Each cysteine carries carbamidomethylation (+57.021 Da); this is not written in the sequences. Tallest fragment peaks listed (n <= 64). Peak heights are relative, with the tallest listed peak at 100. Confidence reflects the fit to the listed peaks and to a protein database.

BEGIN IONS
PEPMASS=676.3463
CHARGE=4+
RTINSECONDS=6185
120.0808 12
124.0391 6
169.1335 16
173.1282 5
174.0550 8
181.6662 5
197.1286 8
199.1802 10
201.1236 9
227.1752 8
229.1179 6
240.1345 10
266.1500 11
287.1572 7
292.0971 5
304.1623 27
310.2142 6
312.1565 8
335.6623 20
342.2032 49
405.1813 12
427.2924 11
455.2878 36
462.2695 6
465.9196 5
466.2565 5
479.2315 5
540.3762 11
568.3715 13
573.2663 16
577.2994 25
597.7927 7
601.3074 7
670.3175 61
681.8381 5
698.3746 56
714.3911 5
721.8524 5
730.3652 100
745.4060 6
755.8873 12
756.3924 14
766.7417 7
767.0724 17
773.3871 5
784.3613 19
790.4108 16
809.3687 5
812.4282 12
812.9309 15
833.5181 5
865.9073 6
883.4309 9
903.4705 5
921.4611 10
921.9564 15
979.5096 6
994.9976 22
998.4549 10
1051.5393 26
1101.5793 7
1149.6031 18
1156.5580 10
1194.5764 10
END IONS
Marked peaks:
- 745.4060: y6
- 698.3746: y11(2+)
- 465.9196: y11(3+)
- 755.8873: y12(2+)
- 812.4282: y13(2+)
- 921.4611: y14(2+)
- 994.9976: y15(2+)
- 1051.5393: y16(2+)
- 1149.6031: y18(2+)
- 766.7417: y18(3+)
- 201.1236: b2
- 405.1813: b4
- 601.3074: b6
- 714.3911: b7
- 240.1345: b3-H2O
- 173.1282: a2
- 292.0971: internal SGM(+15.99)
- 310.2142: internal PVL
- 479.2315: internal LFW(+31.99)
- 120.0808: immonium F
- 466.2565: y11(3+)+i
- 756.3924: y12(2+)+i
- 767.0724: y18(3+)+i
- 812.9309: y13(2+)+i
- 921.9564: y14(2+)+i
ID: ISGM(+15.99)PVLFW(+31.99)LDPYRPHENELIK (prob. 0.40)
Neutral mass: 2701.356 Da

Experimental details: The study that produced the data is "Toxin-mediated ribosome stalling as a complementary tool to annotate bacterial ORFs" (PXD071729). Origin (species): Mycobacterium tuberculosis H37Rv. Proteins were proteolysed with trypsin. The mass spectrometer used for acquisition was Orbitrap Eclipse.